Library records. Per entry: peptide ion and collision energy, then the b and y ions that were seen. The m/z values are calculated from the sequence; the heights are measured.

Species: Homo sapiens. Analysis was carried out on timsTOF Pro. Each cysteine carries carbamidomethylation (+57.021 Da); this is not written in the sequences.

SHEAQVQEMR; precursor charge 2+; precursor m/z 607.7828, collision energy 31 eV
225.098 12 b2
306.159 19 y2
354.141 51 b3
425.178 16 b4
435.202 7 y3
553.237 17 b5
563.261 42 y4
652.305 33 b6
662.329 29 y5
780.363 13 b7
790.388 28 y6
861.425 89 y7
909.406 8 b8
990.467 100 y8
1040.447 7 b9

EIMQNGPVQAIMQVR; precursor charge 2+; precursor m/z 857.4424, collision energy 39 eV
243.134 50 b2
402.246 63 y3
533.286 71 y4
616.276 100 b5
646.370 66 y5
717.408 50 y6
845.466 30 y7
1041.587 51 y9
1098.609 34 y10

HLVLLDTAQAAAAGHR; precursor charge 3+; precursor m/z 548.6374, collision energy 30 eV
251.150 38 b2
350.219 21 b3
369.199 25 y3
391.207 19 y8^2
396.734 23 b7^2
426.725 21 y9^2
432.253 22 b8^2
440.236 33 y4
463.303 24 b4
477.249 23 y10^2
496.282 21 b9^2
511.274 46 y5
531.801 17 b10^2
567.319 15 b11^2
576.387 58 b5
582.311 86 y6
591.305 22 y12^2
653.348 100 y7
691.414 58 b6
781.406 47 y8
792.461 40 b7
852.443 18 y9
863.499 16 b8
953.491 10 y10
991.557 19 b9
1068.518 12 y11
1181.602 16 y12

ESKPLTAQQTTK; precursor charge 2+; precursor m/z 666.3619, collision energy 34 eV
248.160 22 y2
345.177 29 b3
349.208 23 y3
477.267 15 y4
555.314 17 b5
605.325 15 y5
676.362 43 y6
727.398 20 b7
777.410 36 y7
855.457 10 b8
890.494 10 y8
983.516 4 b9
987.547 100 y9
1084.563 9 b10
1115.642 11 y10
1185.611 11 b11
1202.674 11 y11

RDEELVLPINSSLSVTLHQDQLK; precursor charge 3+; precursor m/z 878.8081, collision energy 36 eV
401.178 37 b3
584.820 90 y10^2
641.362 100 y11^2
643.305 76 b5
677.354 80 b12^2
742.373 89 b6
768.400 40 y6
855.457 69 b7
881.484 68 y7
890.484 82 y16^2
947.026 83 y17^2
982.532 99 y8
1065.594 37 b9
1066.571 47 b19^2
1081.600 40 y9
1168.632 33 y10
1179.637 11 b10
1188.114 78 b21^2
1244.656 65 b22^2

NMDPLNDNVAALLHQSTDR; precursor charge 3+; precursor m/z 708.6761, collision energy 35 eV
246.091 6 b2
290.146 5 y2
361.118 14 b3
372.175 6 y6^2
391.194 7 y3
428.717 10 y7^2
458.170 8 b4
478.226 13 y4
485.259 5 y8^2
520.778 10 y9^2
556.296 7 y10^2
571.254 6 b5
605.831 7 y11^2
606.284 38 y5
662.852 6 y12^2
685.297 3 b6
720.365 7 y13^2
743.343 54 y6
759.872 7 b14^2
777.387 47 y14^2
800.324 2 b7
833.929 19 y15^2
856.427 34 y7
867.417 2 b16^2
882.455 100 y16^2
914.367 3 b8
917.941 4 b17^2
939.969 38 y17^2
969.511 19 y8
1005.489 8 y18^2
1013.436 2 b9
1040.548 22 y9
1084.473 3 b10
1111.585 33 y10
1155.510 1 b11
1210.654 8 y11
1324.697 4 y12
1439.724 5 y13
1553.767 2 y14
1666.851 2 y15

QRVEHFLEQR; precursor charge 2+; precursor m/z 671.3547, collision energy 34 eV
285.167 42 b2
303.178 62 y2
513.278 66 b4
692.373 26 y5
797.405 32 b6
829.432 100 y6
958.474 50 y7
1039.532 16 b8
1057.542 32 y8

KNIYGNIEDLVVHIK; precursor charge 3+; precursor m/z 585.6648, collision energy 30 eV
298.200 80 y5^2
356.229 42 b3
397.256 46 y3
496.324 68 y4
519.293 24 b4
524.259 100 b9^2
576.314 59 b5
595.393 68 y5
690.357 44 b6
708.477 45 y6
748.399 80 b13^2
803.441 56 b7
823.504 52 y7
952.546 29 y8
1047.510 68 b9

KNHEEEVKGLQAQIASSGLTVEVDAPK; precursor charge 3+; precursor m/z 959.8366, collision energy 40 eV
315.203 43 y3
430.230 29 y4
509.247 24 b4
646.833 8 b11^2
682.352 32 b12^2
757.409 39 y7
767.332 25 b6
802.923 100 b14^2
838.442 24 b15^2
858.457 19 y8
866.400 25 b7
925.474 10 b17^2
971.541 18 y9
994.495 32 b8
1028.562 30 y10
1110.585 20 b21^2
1202.626 9 y12
1273.663 25 y13

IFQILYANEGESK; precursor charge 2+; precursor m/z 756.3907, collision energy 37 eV
261.160 92 b2
363.187 60 y3
389.218 87 b3
420.209 60 y4
502.302 100 b4
549.251 73 y5
615.386 61 b5
663.294 64 y6
734.332 77 y7
778.450 78 b6
897.395 83 y8
1010.479 80 y9
1123.563 53 y10
1251.622 83 y11
1398.690 17 y12

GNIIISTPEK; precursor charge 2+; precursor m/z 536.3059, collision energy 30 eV
285.156 54 b3
373.208 47 y3
398.240 25 b4
474.256 38 y4
561.288 76 y5
674.372 100 y6
787.456 84 y7
900.540 25 y8

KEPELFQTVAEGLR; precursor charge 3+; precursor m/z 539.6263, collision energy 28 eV
345.224 100 y3
474.267 97 y4
545.304 89 y5
597.324 96 b5
644.373 65 y6
744.393 77 b6
745.420 78 y7
973.499 93 b8

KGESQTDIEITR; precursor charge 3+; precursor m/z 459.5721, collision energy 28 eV
276.167 23 y2
315.166 9 b3
389.251 39 y3
402.198 22 b4
518.293 100 y4
530.257 44 b5
631.305 16 b6
631.377 25 y5
746.332 33 b7
746.404 7 y6
847.452 12 y7
859.416 15 b8

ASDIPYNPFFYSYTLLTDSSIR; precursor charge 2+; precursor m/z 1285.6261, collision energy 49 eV
274.103 43 b3
462.267 100 y4
484.240 94 b5
577.294 64 y5
647.304 63 b6
678.342 69 y6
761.346 40 b7
791.426 89 y7
858.399 45 b8
904.510 62 y8
1005.468 64 b9
1005.557 67 y9
1152.536 30 b10
1255.653 98 y11
1315.599 81 b11
1418.716 42 y12